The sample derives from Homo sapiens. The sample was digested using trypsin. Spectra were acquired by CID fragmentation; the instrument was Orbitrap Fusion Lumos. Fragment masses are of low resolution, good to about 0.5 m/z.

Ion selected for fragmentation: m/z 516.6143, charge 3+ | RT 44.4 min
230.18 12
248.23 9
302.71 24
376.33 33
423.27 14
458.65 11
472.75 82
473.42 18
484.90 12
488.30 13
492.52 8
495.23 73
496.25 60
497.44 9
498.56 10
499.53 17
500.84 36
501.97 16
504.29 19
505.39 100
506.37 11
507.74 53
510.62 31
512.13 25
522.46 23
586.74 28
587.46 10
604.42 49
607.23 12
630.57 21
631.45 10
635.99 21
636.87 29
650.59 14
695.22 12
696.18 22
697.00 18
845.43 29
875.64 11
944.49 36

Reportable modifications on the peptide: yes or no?
Yes. The peptide carries the following: a TMT 6/10/11-plex tag on the N-terminus and a TMT 6/10/11-plex tag on K9.

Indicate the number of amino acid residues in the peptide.
Number of residues: 9.

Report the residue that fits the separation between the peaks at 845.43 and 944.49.
The step is 99.06; valine (V) has residue mass 99.07 and matches it.

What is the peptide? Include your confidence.
(tmt)-QEENDVVEK(tmt) (98%)

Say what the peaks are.
y1 376.33
y2 505.39
y3 604.42
y3(2+) 302.71
b5 845.43
b5(2+) 423.27
b6 944.49
b6(2+) 472.75
y2-NH3 488.30
b7(2+) or y7-H2O(2+) 522.46
b8(2+) or y8-H2O(2+) 586.74
p-H2O(3+) 510.62
y2 M+1 506.37

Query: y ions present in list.
y1, y2 and y3.